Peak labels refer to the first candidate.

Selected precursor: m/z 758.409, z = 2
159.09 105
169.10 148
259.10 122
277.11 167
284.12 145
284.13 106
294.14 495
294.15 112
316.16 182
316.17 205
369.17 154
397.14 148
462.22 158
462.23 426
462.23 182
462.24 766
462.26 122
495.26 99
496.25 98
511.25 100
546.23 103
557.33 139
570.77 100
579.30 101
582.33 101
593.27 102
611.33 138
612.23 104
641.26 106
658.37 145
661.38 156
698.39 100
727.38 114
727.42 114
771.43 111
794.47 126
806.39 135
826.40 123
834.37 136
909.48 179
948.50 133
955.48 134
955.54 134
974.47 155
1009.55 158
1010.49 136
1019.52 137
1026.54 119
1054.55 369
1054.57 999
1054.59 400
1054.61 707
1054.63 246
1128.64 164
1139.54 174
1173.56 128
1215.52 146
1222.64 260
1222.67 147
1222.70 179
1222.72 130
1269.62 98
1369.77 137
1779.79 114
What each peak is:
ion	m/z
y2	294.14
y4	462.23
b3	284.12
b7	727.38
b9	955.54
b10	1054.57
b12	1222.67
b13	1369.77
y2-NH3	277.11
y7-H2O	771.43
internal PAF	316.16
Ranked matches:
* GPEITKTDLVPAFQ, 90%
Formula: C69H110N16O22; Backbone bonds with an ion: 6 of 13; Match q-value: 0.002; Source protein: Serine/threonine-protein phosphatase 2A 65 kDa regulatory subunit A alpha isoform (PPP2R1A, P30153); Location: 275-288; Species: Homo sapiens; Precursor neutral mass: 1514.803 Da

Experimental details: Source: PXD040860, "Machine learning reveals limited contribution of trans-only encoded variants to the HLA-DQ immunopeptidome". The specimen is from Homo sapiens. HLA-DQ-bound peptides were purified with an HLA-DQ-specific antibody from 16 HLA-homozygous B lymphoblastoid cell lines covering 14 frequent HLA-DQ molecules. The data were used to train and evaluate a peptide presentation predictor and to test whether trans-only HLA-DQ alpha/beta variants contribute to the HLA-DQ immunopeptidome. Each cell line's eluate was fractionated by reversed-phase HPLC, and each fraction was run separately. The sample: run type: fraction series; strain: IHW09093; material: HLA-homozygous B lymphoblastoid cells; medium: RPMI with 15% fetal bovine serum and sodium pyruvate; extract: HLA-DQ-bound peptides (SPVL3 antibody affinity eluate); fraction: RP-HPLC fraction 22. The experiment did not involve protease digestion of the sample. Instrument | TripleTOF 5600.